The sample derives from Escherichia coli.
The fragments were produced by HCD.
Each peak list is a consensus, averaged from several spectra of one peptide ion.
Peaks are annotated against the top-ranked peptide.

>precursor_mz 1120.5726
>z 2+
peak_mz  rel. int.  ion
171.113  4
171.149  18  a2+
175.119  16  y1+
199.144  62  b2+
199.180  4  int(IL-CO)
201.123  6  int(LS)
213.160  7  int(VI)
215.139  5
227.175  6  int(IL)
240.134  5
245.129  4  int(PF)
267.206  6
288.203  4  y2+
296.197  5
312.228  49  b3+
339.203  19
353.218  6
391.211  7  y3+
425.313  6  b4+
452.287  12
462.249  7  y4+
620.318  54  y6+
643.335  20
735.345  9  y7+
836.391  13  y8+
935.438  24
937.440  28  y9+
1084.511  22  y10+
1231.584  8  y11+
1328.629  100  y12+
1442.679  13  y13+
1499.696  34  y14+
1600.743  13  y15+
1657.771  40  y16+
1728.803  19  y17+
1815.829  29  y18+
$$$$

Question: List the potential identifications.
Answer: VVILSAGTGNPFFTTDSAACLR
Conf.: 99%

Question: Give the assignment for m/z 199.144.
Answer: Ion: b2+. m/z: 199.144. Corresponds to the first 2 residues (VV), charge 1+.